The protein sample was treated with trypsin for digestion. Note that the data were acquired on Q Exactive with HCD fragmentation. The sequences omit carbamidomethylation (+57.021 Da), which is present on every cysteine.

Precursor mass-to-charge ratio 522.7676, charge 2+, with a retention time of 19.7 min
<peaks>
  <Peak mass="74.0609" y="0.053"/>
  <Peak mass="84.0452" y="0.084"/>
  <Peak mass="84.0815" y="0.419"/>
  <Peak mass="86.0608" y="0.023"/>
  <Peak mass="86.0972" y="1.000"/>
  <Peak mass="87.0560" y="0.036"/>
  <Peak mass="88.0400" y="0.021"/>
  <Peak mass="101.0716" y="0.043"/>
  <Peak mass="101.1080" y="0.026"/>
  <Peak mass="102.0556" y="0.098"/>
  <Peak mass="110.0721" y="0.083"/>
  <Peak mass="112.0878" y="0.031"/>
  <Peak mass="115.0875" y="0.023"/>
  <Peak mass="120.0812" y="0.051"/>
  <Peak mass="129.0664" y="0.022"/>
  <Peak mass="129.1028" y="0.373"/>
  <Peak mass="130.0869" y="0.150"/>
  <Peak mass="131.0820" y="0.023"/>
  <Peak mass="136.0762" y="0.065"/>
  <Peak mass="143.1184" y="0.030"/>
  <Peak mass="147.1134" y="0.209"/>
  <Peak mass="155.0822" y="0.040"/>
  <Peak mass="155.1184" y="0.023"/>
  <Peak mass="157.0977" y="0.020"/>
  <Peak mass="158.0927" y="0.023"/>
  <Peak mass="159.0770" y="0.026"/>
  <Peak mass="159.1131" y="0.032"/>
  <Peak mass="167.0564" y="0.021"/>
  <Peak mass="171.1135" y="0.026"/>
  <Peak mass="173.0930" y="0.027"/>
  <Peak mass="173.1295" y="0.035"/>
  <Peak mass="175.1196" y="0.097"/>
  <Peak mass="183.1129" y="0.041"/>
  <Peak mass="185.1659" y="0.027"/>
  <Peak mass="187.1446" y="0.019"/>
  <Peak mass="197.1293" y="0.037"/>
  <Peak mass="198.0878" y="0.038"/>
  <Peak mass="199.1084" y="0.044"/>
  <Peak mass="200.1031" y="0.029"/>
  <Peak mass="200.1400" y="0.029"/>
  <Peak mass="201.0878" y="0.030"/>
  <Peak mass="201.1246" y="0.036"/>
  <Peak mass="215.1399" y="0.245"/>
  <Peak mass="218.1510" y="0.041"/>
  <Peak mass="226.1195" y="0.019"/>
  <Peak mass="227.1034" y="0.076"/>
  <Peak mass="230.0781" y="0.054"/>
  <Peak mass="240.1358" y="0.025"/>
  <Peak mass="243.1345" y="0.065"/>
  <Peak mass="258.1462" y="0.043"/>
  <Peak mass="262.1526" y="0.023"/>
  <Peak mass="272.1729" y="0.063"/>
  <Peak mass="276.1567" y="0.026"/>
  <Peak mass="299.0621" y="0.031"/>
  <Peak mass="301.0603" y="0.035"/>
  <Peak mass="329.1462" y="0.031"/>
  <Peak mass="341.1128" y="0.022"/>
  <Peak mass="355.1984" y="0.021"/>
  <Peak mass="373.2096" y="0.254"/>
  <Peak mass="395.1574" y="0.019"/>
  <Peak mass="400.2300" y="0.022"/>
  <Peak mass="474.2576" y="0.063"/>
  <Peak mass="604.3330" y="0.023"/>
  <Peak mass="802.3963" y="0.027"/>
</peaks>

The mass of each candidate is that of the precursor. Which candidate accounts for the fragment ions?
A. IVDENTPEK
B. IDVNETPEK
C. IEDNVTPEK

Answer: C, IEDNVTPEK. Counting the matched b and y ions gives 4 for A, 4 for B and 6 for C.

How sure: secure, 99%
Ion assignments: 147.11 is y1 | 276.16 is y2 | 373.21 is y3 | 474.26 is y4 | 802.40 is y7 | 243.13 is b2 | 129.10 is y1-18 | 130.09 is y1-17 | 258.15 is y2-18 | 355.20 is y3-18 | 215.14 is a2 | 171.11 is int TP-28 | 173.13 is int VT-28 | 183.11 is int VT-18 | 199.11 is int TP | 201.12 is int VT | 227.10 is int PE | 230.08 is int DN | 329.15 is int DNV | 74.06 is immonium T | 84.05 is immonium E-18 | 84.08 is immonium K-17 | 86.10 is immonium L/I | 87.06 is immonium N | 88.04 is immonium D | 101.11 is immonium K | 102.06 is immonium E